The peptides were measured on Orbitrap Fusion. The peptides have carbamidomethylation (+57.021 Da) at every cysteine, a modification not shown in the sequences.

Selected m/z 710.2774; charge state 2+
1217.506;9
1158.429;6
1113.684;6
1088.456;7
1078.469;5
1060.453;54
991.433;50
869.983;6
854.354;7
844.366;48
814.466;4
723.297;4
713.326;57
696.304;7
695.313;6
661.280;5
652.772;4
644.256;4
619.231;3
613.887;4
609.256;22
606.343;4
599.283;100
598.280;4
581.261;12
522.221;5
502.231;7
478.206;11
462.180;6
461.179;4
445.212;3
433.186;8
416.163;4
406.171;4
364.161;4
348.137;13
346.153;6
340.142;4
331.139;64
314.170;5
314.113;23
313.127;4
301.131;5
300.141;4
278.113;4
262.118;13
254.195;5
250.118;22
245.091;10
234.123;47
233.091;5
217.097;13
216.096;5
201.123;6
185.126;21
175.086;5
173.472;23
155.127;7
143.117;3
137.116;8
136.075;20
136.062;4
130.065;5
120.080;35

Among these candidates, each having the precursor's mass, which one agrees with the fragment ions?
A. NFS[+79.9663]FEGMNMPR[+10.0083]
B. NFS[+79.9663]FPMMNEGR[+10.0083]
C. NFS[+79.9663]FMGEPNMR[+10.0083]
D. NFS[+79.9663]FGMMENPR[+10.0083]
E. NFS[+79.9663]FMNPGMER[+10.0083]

The answer is E. The number of matched b and y ions is 5 for A, 5 for B, 6 for C, 5 for D and 11 for E.

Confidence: 99%
Peak assignments:
120.080,immonium F
185.126,y1
234.123,a2
245.091,b2-NH3
262.118,b2
300.141,y5 2+
314.170,y2
331.139,b3-H3PO4
445.212,y3
478.206,b4-H3PO4
502.231,y4
599.283,y5
661.280,prec-H3PO4 2+
695.313,y6-H2O
696.304,y6-NH3
713.326,y6
723.297,b6-H3PO4
844.366,y7
991.433,y8
1060.453,y9-H3PO4
1158.429,y9